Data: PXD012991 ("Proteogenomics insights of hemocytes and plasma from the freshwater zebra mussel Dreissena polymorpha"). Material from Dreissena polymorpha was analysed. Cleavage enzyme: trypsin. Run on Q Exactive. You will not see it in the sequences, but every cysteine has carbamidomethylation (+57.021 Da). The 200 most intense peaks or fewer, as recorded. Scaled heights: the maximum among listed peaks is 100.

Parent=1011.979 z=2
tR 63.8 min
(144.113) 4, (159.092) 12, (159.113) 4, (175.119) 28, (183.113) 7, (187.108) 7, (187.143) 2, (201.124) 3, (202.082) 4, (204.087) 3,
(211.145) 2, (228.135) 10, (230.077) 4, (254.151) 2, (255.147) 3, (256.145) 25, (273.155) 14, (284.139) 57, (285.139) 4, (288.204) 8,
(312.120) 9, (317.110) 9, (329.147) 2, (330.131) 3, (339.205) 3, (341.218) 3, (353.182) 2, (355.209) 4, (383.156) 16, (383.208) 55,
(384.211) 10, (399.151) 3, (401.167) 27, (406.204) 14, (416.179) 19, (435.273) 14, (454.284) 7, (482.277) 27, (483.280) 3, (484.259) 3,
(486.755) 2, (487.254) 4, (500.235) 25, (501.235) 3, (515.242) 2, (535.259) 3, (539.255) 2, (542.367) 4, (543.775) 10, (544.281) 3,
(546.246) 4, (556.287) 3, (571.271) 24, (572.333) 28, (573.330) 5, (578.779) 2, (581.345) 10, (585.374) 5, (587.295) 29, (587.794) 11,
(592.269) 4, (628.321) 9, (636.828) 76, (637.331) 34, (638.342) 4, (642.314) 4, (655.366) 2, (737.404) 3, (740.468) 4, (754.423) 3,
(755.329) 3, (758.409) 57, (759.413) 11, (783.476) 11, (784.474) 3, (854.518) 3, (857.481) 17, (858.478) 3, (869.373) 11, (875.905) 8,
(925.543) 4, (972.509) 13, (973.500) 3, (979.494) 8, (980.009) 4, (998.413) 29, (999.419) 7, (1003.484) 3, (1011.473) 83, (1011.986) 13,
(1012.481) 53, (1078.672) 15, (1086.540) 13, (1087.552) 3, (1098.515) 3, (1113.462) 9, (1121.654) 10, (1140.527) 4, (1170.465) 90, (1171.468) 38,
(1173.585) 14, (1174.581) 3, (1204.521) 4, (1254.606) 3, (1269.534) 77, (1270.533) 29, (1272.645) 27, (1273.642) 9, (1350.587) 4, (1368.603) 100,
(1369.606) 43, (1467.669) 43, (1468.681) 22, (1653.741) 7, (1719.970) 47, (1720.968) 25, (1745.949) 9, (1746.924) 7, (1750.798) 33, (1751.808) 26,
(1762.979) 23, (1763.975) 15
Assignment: K(carb)TPWVVVGDENYGEGSSR
ID confidence: 90%
Modified residues: carbamylation on K1
Chemical formula: C87H131N25O31
Monoisotopic mass: 2021.9443 Da
Matched intensity: 44%
Bonds covered: 12 of 17
Neutral mass: 2021.943 Da
Residues whose order the peaks leave open: K1-T2, G8-D9, G13-E14, G15-S17
Fragment ions: 175.119 is y1 | 406.204 is y4 | 592.269 is y6 | 755.329 is y7 | 869.373 is y8 | 998.413 is y9 | 1170.465 is y11 | 1269.534 is y12 | 1368.603 is y13 | 1467.669 is y14 | 1653.741 is y15 | 1750.798 is y16 | 875.905 is y16(2+) | 273.155 is b2 | 556.287 is b4 | 754.423 is b6 | 1350.587 is y13-H2O | 255.147 is b2-H2O | 353.182 is b3-NH3 | 539.255 is b4-NH3 | 737.404 is b6-NH3 | 144.113 is a1 | 1011.986 is parent(2+) | 383.208 is internal PWV | 401.167 is internal VGDE | 482.277 is internal PWVV | 484.259 is internal TPWV | 581.345 is internal PWVVV | 159.092 is immonium W | 384.211 is internal PWV+i | 483.280 is internal PWVV+i | 999.419 is y9+i | 1171.468 is y11+i | 1270.533 is y12+i | 1369.606 is y13+i | 1468.681 is y14+i | 1751.808 is y16+i